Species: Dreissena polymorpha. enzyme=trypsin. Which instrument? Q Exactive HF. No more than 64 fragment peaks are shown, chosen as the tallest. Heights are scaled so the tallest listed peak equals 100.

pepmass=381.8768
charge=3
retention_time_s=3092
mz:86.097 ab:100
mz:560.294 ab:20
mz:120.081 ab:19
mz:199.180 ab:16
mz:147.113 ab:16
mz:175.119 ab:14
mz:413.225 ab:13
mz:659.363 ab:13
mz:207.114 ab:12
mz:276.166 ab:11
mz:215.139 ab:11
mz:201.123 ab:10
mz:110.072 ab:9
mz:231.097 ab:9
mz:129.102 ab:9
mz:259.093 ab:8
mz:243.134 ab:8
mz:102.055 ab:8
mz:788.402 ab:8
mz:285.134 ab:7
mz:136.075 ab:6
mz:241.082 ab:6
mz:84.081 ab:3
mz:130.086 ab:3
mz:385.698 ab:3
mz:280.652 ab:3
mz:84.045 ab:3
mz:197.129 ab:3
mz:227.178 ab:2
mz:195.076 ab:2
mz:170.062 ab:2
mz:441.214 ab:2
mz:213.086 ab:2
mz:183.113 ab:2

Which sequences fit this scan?
LLEEVFHTR
Reliability: 99%

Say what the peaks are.
84.05 imm(E-H2O), 86.10 imm(L/I), 102.06 imm(E), 110.07 imm(H), 120.08 imm(F), 175.12 y1, 199.18 a2, 207.11 y3++, 215.14 internal LE-CO, 227.18 b2, 231.10 internal EE-CO, 241.08 internal EE-H2O, 243.13 internal LE, 259.09 internal EE, 276.17 y2, 280.65 y4++, 285.13 internal FH, 385.70 y6-H2O++, 413.23 y3, 560.29 y4, 659.36 y5, 788.40 y6

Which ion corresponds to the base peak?
m/z 86.097 is identified as imm(L/I), representing the immonium ion of leucine or isoleucine.

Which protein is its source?
Uncharacterized protein (DPMN_117890, A0A9D4GJ52), residues 570 to 578.

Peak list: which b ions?
b2.

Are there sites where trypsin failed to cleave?
No site was missed.